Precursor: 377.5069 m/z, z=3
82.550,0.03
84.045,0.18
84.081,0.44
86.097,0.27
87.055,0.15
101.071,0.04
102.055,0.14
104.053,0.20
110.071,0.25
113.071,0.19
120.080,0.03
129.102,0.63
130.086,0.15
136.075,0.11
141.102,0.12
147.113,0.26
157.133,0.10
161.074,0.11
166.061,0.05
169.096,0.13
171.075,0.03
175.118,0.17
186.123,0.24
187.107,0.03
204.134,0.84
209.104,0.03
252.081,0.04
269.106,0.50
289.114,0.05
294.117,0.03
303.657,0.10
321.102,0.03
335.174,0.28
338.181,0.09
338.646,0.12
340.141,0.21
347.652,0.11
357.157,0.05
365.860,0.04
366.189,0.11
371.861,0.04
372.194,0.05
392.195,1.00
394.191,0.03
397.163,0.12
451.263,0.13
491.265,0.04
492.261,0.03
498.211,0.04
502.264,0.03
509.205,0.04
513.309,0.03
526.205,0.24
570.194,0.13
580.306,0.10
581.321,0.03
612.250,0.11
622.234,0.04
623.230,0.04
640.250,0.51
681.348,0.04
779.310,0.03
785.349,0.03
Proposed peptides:
- MHAGENVGMGK (confidence 0.99)
Modifications: none
Cleavages seen: 9 of 10
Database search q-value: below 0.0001
Observed mass: 1129.499 Da
Order taken from the database: M1-H2
Peak labels:
m/z 147.11: y1 +K
m/z 204.13: y2 +G
m/z 335.17: y3 +M
m/z 392.20: y4 +G
m/z 491.27: y5 +V
m/z 269.11: b2 +MH
m/z 340.14: b3 +A
m/z 397.16: b4 +G
m/z 526.21: b5 +E
m/z 640.25: b6 +N
m/z 129.10: y1-H2O
m/z 130.09: y1-NH3
m/z 186.12: y2-H2O
m/z 187.11: y2-NH3
m/z 622.23: b6-H2O
m/z 779.31: b8-NH3
m/z 498.21: a5
m/z 612.25: a6
m/z 209.10: int(HA)
m/z 84.05: immonium E-H2O
m/z 84.08: immonium K-NH3
m/z 87.06: immonium N
m/z 102.06: immonium E
m/z 104.05: immonium M
m/z 110.07: immonium H

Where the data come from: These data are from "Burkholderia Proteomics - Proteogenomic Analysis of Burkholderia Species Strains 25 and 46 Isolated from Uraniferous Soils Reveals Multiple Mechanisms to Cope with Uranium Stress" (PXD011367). The sample was sourced from Burkholderia sp. H5.7(2011). The sample: strain: SRS-46; genome: SAMN08567954; material: cells; treatment: untreated (no uranium); dose: 0 µM uranium; time: 1 day; medium: 4 M medium with 0.04% yeast extract. The enzyme used for digestion was trypsin. These spectra were measured on Q Exactive.